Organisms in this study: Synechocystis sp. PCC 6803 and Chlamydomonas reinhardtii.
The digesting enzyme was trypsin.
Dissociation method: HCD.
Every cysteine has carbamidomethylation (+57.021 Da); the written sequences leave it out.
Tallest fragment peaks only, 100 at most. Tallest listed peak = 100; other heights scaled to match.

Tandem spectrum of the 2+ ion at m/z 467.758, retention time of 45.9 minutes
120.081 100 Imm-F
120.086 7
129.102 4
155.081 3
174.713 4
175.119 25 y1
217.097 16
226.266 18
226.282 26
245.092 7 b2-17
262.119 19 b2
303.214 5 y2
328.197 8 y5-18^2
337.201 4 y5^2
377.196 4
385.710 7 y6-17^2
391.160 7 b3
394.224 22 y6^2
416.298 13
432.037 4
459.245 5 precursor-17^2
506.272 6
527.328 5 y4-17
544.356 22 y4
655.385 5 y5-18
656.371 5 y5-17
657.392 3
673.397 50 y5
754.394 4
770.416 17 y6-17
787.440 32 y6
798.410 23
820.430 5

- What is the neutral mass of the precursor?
  With 1.00728 as the proton mass, (m/z − 1.00728) × 2 = 933.501 Da.

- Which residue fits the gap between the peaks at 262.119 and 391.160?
  Delta = 129.041; match: glutamate (E) (residue mass 129.043).

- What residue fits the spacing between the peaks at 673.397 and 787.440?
  The match is asparagine (N): gap 114.043, residue mass 114.043.

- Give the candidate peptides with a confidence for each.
  FNELQKR
Confidence: probable, 95%
Competing matches: FNEQLKR, outside chance, 5%
The order of two neighbouring residues is in doubt.

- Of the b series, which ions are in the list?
  b2 and b3.

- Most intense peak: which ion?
  The annotation at m/z 120.081 is Imm-F, which stands for the immonium ion of phenylalanine.

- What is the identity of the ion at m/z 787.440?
  That's y6 at m/z 787.440, in other words the last 6 residues (NELQKR), charge 1+.